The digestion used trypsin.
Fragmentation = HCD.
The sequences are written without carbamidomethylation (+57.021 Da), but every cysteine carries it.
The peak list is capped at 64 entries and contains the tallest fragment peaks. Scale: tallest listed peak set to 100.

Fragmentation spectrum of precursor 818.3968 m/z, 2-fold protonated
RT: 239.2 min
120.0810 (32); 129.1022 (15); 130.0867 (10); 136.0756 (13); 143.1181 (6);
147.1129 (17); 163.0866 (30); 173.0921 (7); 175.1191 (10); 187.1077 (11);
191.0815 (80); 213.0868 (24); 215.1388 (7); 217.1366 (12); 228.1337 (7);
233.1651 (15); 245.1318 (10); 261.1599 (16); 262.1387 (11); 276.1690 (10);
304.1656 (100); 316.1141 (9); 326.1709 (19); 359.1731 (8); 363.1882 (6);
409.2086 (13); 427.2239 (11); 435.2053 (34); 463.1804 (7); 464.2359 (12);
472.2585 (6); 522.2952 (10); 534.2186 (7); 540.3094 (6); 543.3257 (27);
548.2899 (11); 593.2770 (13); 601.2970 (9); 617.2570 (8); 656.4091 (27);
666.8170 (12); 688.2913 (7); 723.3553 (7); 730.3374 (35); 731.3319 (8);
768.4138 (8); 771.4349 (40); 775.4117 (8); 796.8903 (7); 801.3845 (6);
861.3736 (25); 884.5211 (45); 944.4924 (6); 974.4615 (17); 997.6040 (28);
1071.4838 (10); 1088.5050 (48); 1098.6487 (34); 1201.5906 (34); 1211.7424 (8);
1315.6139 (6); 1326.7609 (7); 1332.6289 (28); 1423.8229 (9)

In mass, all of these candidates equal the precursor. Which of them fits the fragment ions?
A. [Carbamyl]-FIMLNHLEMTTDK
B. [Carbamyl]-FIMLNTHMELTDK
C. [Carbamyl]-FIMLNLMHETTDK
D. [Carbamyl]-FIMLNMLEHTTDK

Choice C, [Carbamyl]-FIMLNLMHETTDK. b and y ions that find a matching peak: 15 for A, 14 for B, 19 for C and 16 for D.

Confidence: 99%
Fragment annotation:
- b2, 304.1656
- b1, 191.0815
- y9, 1088.5050
- y6, 730.3374
- b3, 435.2053
- y10, 1201.5906
- imm. F, 120.0810
- a1, 163.0866
- y11, 1332.6289
- y7, 861.3736
- y8, 974.4615
- y1, 147.1129
- y1-H2O, 129.1022
- y5, 593.2770
- int(IM-CO), 217.1366
- y4, 464.2359
- y11²⁺, 666.8170
- b4, 548.2899
- y2, 262.1387
- a2, 276.1690
- y9-NH3, 1071.4838
- y1-NH3, 130.0867
- int(IM), 245.1318
- y10²⁺, 601.2970
- int(MLN), 359.1731
- b6, 775.4117
- int(LN), 228.1337
- y12²⁺, 723.3553
- y3, 363.1882
- y11-NH3, 1315.6139
- int(IMLN), 472.2585